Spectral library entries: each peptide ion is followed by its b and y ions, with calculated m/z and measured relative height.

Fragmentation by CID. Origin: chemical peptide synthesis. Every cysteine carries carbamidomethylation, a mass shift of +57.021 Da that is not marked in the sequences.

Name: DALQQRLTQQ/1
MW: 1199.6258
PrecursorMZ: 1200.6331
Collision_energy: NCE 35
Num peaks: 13
376.18 1 y3
428.21 1 b4
489.27 1 y4
556.27 1 b5
645.37 1 y5
712.37 4 b6
773.43 2 y6
825.46 1 b7
901.48 1 y7
926.51 2 b8
1014.57 2 y8
1054.56 19 b9
1085.61 100 y9

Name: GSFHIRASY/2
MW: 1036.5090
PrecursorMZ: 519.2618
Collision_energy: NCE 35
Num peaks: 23
145.06 1 b2
182.08 6 y1
215.10 1 b4²⁺
248.63 1 y4²⁺
269.11 7 y2
292.13 7 b3
305.17 1 y5²⁺
340.15 2 y3
349.69 11 b6²⁺
373.70 100 y6²⁺
385.21 11 b7²⁺
428.72 94 b8²⁺
429.19 94 b4
447.24 61 y7²⁺
490.75 10 y8²⁺
496.25 67 y4
542.27 22 b5
609.34 91 y5
698.37 11 b6
746.39 49 y6
769.41 8 b7
856.44 6 b8
893.46 5 y7

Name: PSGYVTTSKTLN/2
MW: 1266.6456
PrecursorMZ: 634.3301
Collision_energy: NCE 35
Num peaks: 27
185.09 2 b2
242.11 9 b3
246.14 4 y2
332.19 1 y6²⁺
347.19 3 y3
405.18 38 b4
432.25 1 y8²⁺
461.24 2 b9²⁺
475.29 12 y4
504.25 56 b5
511.76 22 b10²⁺
542.29 8 y10²⁺
562.32 30 y5
568.30 53 b11²⁺
585.80 13 y11²⁺
605.29 42 b6
663.37 33 y6
706.34 14 b7
764.41 100 y7
793.37 7 b8
863.48 49 y8
921.47 19 b9
1022.52 13 b10
1026.55 6 y9
1083.57 18 y10
1135.60 16 b11
1170.60 9 y11

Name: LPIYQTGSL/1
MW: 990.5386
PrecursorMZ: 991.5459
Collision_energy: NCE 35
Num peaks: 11
324.23 5 b3
377.20 13 y4
487.29 34 b4
505.26 19 y5
615.35 100 b5
668.33 47 y6
716.40 48 b6
773.42 28 b7
781.41 5 y7
860.45 45 b8
878.46 33 y8

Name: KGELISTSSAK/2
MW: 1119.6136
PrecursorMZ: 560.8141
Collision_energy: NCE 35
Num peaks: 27
186.12 3 b2
218.15 4 y2
247.13 1 y5²⁺
271.17 1 b5²⁺
305.18 5 y3
314.69 1 b6²⁺
315.17 6 b3
347.19 1 y7²⁺
365.21 1 b7²⁺
392.21 7 y4
403.73 1 y8²⁺
408.73 1 b8²⁺
428.25 11 b4
452.24 1 b9²⁺
468.26 1 y9²⁺
493.26 9 y5
541.33 22 b5
580.29 56 y6
628.37 4 b6
693.38 46 y7
729.41 4 b7
806.46 28 y8
816.45 3 b8
903.48 6 b9
935.50 20 y9
974.52 23 b10
992.53 100 y10

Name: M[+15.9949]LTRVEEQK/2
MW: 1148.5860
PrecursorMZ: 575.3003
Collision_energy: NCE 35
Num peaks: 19
261.13 7 b2
267.13 1 y4²⁺
275.17 27 y2
362.17 3 b3
373.70 4 b6²⁺
404.21 14 y3
438.22 6 b7²⁺
445.24 3 y7²⁺
502.25 11 b8²⁺
518.28 17 b4
533.26 9 y4
617.34 11 b5
632.33 7 y5
746.39 50 b6
788.43 8 y6
875.43 100 b7
889.47 6 y7
1002.56 4 y8
1003.49 43 b8

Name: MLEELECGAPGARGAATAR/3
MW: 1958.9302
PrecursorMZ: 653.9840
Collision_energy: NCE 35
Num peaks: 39
245.13 7 b2
245.14 7 y5²⁺
246.16 1 y2
347.20 1 y3
374.17 7 b3
387.22 4 y8²⁺
415.73 3 y9²⁺
418.24 2 y4
464.26 100 y10²⁺
489.28 1 y5
499.78 9 y11²⁺
503.22 11 b4
528.29 29 y12²⁺
546.30 6 y6
608.30 58 y13²⁺
616.30 18 b5
672.83 77 y14²⁺
702.40 3 y7
707.83 2 b13²⁺
729.37 42 y15²⁺
736.34 2 b14²⁺
745.34 11 b6
771.86 3 b15²⁺
773.44 4 y8
793.89 51 y16²⁺
807.37 2 b16²⁺
830.46 4 y9
858.41 100 y17²⁺
893.42 2 b18²⁺
905.37 6 b7
914.95 10 y18²⁺
927.51 1 y10
962.40 8 b8
998.55 1 y11
1033.43 23 b9
1055.57 1 y12
1130.49 1 b10
1258.54 1 b12
1344.64 1 y14

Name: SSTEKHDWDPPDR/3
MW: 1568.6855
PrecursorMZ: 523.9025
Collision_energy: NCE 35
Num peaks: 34
175.07 6 b2
175.12 6 y1
194.10 1 y3²⁺
242.63 9 y4²⁺
267.13 1 b5²⁺
276.12 1 b3
290.15 1 y2
300.14 1 y5²⁺
335.66 1 b6²⁺
387.20 7 y3
393.17 7 b7²⁺
393.18 7 y6²⁺
405.16 1 b4
450.70 1 y7²⁺
484.25 100 y4
486.21 13 b8²⁺
519.23 1 y8²⁺
533.26 1 b5
543.73 65 b9²⁺
583.27 4 y9²⁺
592.25 2 b10²⁺
599.28 9 y5
640.78 1 b11²⁺
647.79 4 y10²⁺
670.32 1 b6
698.29 21 b12²⁺
698.32 21 y11²⁺
741.83 1 y12²⁺
785.34 8 b7
785.36 8 y6
900.38 1 y7
971.42 1 b8
1037.44 1 y8
1086.45 5 b9

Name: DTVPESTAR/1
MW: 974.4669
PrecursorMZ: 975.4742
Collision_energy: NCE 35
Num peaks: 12
316.15 1 b3
347.20 1 y3
413.20 1 b4
434.24 11 y4
542.25 1 b5
563.28 1 y5
629.28 1 b6
660.33 6 y6
730.33 1 b7
759.40 2 y7
801.36 1 b8
860.45 100 y8

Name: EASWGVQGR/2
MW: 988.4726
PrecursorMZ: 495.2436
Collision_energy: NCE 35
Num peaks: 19
175.12 2 y1
201.09 4 b2
230.14 1 y4²⁺
232.14 35 y2
288.12 4 b3
351.69 20 y6²⁺
360.20 92 y3
395.20 28 y7²⁺
430.72 1 y8²⁺
459.27 19 y4
474.20 7 b4
516.29 100 y5
531.22 2 b5
630.29 4 b6
702.37 14 y6
758.35 2 b7
789.40 15 y7
815.37 1 b8
860.44 1 y8

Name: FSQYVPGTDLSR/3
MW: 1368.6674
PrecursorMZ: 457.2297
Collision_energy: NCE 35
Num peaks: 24
175.12 4 y1
188.12 1 y3²⁺
235.11 34 b2
245.63 1 y4²⁺
262.15 2 y2
296.16 1 y5²⁺
363.17 12 b3
373.20 40 y7²⁺
375.24 3 y3
422.73 2 y8²⁺
490.26 3 y4
504.26 2 y9²⁺
526.23 87 b4
568.29 3 y10²⁺
591.31 1 y5
625.30 100 b5
648.33 1 y6
722.35 1 b6
745.38 5 y7
779.37 1 b7
844.45 1 y8
880.42 1 b8
995.45 1 b9
1007.52 1 y9

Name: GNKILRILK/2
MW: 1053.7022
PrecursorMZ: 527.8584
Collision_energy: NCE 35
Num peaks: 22
147.11 1 y1
172.07 4 b2
207.13 1 b4²⁺
260.20 12 y2
265.19 12 y4²⁺
300.17 10 b3
321.74 3 y5²⁺
341.72 6 b6²⁺
373.28 12 y3
378.28 10 y6²⁺
398.26 20 b7²⁺
413.25 49 b4
442.33 44 y7²⁺
454.81 46 b8²⁺
499.35 87 y8²⁺
642.47 100 y5
682.44 21 b6
755.55 78 y6
795.52 23 b7
883.65 9 y7
908.60 73 b8
997.69 1 y8

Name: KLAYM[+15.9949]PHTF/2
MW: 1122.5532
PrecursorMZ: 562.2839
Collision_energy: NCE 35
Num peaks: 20
166.09 3 y1
242.19 8 b2
251.13 1 y4²⁺
267.13 19 y2
313.22 4 b3
404.19 5 y3
406.18 1 y6²⁺
429.22 38 b7²⁺
476.29 9 b4
479.74 100 b8²⁺
498.24 4 y8²⁺
501.25 28 y4
623.32 18 b5
648.28 8 y5
720.37 1 b6
811.34 14 y6
857.43 33 b7
882.38 42 y7
958.48 1 b8
995.47 40 y8

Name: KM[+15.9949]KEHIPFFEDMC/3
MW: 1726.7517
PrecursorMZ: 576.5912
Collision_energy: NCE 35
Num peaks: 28
179.05 8 y1
267.14 1 b4²⁺
276.14 1 b2
310.09 2 y2
335.67 1 b5²⁺
392.21 4 b6²⁺
404.23 1 b3
425.12 1 y3
514.27 3 b8²⁺
533.28 5 b4
554.16 5 y4
587.81 3 b9²⁺
598.25 1 y9²⁺
652.33 7 b10²⁺
662.77 1 y10²⁺
670.33 1 b5
701.23 3 y5
709.84 11 b11²⁺
726.82 2 y11²⁺
775.36 100 b12²⁺
783.42 1 b6
800.34 2 y12²⁺
848.30 1 y6
880.47 1 b7
945.35 1 y7
1027.54 1 b8
1058.43 1 y8
1452.63 1 y11